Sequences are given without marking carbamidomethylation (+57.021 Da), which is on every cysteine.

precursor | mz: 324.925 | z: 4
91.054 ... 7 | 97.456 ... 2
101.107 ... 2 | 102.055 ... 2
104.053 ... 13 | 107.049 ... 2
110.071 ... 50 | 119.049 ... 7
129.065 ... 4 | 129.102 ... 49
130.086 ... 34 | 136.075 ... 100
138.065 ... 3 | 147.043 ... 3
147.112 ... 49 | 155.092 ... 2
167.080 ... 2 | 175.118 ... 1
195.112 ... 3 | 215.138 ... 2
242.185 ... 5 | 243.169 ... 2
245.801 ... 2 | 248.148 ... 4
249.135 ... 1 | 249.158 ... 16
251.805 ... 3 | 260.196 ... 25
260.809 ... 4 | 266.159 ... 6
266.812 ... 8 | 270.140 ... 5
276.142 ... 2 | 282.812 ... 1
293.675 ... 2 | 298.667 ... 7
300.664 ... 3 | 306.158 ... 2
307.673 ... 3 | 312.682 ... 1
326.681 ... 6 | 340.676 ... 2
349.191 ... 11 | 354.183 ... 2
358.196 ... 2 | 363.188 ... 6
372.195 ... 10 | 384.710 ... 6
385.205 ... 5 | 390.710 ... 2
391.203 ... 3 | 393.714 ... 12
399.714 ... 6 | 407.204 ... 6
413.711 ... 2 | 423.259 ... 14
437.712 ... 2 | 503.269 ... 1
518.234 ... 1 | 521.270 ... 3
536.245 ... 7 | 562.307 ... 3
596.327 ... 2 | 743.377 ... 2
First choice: HKGKYEMYLK 0.99
Chemical formula: C60H93N15O15S
Calculated mass: 1295.6696 Da
Cleavages seen: 6 of 9
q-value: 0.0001
Neutral mass: 1295.671 Da
Residues whose order the peaks leave open: H1-K2, G3-Y5
Annotation: {"immonium Y": 136.075, "immonium H": 110.071, "y1": 147.112, "y1-18": 129.102, "y1-17": 130.086, "y2": 260.196, "y3": 423.259, "immonium M": 104.053, "b6^2+": 372.195, "b5-18^2+": 298.667, "b2": 266.159, "b6-18^2+": 363.188, "y2-18": 242.185, "b2-18": 248.148, "b5^2+": 307.673, "b7^2+": 437.712, "immonium E": 102.055, "b3-17": 306.158, "b6": 743.377, "immonium K": 101.107, "y2-17": 243.169, "b5-18": 596.327, "b2-17": 249.135}

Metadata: Enzymatic digestion was performed using trypsin.